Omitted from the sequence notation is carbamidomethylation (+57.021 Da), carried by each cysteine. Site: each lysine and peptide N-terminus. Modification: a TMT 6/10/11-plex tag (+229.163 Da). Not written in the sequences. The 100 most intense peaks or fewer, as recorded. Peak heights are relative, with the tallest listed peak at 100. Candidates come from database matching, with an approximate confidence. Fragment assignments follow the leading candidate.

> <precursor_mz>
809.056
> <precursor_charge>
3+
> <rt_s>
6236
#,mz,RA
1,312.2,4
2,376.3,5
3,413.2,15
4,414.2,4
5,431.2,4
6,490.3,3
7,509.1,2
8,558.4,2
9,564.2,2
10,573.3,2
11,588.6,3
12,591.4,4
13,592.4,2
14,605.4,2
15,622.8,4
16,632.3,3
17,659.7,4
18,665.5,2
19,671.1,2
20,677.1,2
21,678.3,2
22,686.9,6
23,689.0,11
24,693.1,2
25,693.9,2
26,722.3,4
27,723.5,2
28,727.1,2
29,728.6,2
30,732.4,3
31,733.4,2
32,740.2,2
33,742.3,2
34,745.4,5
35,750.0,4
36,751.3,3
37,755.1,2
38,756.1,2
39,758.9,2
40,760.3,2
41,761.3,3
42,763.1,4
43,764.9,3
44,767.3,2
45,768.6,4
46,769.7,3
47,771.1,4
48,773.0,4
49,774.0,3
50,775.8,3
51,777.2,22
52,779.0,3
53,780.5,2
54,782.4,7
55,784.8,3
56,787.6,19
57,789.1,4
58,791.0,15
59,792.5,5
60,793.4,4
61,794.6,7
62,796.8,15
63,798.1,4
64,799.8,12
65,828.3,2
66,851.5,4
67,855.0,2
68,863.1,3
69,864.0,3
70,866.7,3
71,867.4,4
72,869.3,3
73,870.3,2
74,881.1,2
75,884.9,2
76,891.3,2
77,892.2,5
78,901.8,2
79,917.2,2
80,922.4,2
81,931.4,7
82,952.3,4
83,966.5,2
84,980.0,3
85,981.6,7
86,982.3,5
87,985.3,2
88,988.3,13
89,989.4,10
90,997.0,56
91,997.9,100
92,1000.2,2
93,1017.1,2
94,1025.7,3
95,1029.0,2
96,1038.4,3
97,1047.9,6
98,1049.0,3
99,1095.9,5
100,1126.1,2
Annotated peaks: no assignments
Proposed sequence: unknown

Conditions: Organism of origin: Homo sapiens. Digested with trypsin. Spectra were acquired by CID fragmentation; the instrument was Orbitrap Fusion. The fragment scans are low resolution (about ±0.5 m/z).